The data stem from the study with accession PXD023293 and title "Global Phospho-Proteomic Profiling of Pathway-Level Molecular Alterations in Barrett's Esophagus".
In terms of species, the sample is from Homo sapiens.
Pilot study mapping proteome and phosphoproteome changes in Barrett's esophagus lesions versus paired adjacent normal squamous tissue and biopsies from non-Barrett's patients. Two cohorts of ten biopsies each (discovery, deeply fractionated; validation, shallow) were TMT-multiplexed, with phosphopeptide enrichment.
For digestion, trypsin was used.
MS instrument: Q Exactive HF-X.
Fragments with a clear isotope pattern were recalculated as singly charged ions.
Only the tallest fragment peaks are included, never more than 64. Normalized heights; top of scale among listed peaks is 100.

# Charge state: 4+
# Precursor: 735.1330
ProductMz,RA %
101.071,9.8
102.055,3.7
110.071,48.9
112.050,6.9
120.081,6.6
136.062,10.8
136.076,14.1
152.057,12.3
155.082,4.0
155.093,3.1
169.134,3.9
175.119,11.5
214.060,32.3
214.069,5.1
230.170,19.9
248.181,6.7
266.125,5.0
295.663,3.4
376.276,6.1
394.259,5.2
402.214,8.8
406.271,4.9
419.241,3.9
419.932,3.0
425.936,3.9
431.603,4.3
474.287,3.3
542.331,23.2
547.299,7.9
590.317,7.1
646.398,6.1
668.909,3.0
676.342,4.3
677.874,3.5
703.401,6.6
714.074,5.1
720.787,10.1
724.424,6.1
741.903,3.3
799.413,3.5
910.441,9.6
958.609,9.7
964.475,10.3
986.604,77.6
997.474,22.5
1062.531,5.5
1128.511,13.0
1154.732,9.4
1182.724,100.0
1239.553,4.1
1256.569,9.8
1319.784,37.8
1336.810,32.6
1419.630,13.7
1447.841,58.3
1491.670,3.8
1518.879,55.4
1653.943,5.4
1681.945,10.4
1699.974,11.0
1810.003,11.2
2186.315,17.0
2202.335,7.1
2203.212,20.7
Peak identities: 101.071: imm. Q, 102.055: imm. E, 110.071: imm. H, 120.081: imm. F, 136.076: imm. Y, 175.119: y1, 230.170: intact tag, 266.125: int. HQ, 394.259: b3++, 402.214: y3-NH3, 419.241: y3, 542.331: b6++, 547.299: y4, 676.342: y5, 724.424: b9++, 910.441: y7, 958.609: a5, 986.604: b5, 997.474: y8, 1128.511: y9, 1154.732: a7, 1182.724: b7, 1239.553: y10-NH3, 1256.569: y10, 1319.784: b8, 1419.630: y11, 1447.841: b9, 1518.879: b10, 1653.943: a11, 1681.945: b11, 1810.003: b12
Call: (tmt)-K(tmt)AEAQPVHQAYQMSSFEQPFR
How sure: 99%
Monoisotopic mass: 2936.5009 Da; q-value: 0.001; Protein's organism: Homo sapiens; Order not shown by the fragments: K1-E3, A4-Q5, S15-F16, P19-F20